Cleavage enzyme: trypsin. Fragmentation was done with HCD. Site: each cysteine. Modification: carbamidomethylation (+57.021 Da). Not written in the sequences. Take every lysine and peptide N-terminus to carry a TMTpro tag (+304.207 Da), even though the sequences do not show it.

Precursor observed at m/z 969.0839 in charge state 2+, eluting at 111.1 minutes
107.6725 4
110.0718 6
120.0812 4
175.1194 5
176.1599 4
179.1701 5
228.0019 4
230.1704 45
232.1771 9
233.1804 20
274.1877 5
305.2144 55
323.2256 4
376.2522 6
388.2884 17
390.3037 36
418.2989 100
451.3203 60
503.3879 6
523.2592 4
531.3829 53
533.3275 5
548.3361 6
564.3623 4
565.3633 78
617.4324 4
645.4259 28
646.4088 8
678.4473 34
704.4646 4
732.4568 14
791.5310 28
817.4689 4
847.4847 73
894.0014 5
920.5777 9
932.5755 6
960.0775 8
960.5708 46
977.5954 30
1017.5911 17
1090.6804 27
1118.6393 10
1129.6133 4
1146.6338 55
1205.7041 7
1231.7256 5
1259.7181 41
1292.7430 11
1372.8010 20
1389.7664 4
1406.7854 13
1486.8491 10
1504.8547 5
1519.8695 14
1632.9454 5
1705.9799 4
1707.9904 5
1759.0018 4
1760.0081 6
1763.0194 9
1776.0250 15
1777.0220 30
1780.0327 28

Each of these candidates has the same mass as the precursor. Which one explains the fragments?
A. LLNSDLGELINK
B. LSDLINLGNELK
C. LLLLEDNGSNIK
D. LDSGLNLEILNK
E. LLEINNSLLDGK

Choice A, LLNSDLGELINK.

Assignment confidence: very strong, 99%
What each peak is: 305.2144 tag ion; 390.3037 a1+; 418.2989 b1+; 451.3203 y1+; 503.3879 a2+; 531.3829 b2+; 548.3361 y2-NH3+; 565.3633 y2+; 617.4324 a3+; 645.4259 b3+; 678.4473 y3+; 704.4646 a4+; 732.4568 b4+; 791.5310 y4+; 847.4847 b5+; 920.5777 y5+; 932.5755 a6+; 960.0775 precursor-H2O++; 960.5708 b6+; 977.5954 y6+; 1017.5911 b7+; 1090.6804 y7+; 1118.6393 a8+; 1129.6133 b8-NH3+; 1146.6338 b8+; 1205.7041 y8+; 1231.7256 a9+; 1259.7181 b9+; 1292.7430 y9+; 1372.8010 b10+; 1389.7664 y10-NH3+; 1406.7854 y10+; 1486.8491 b11+; 1519.8695 y11+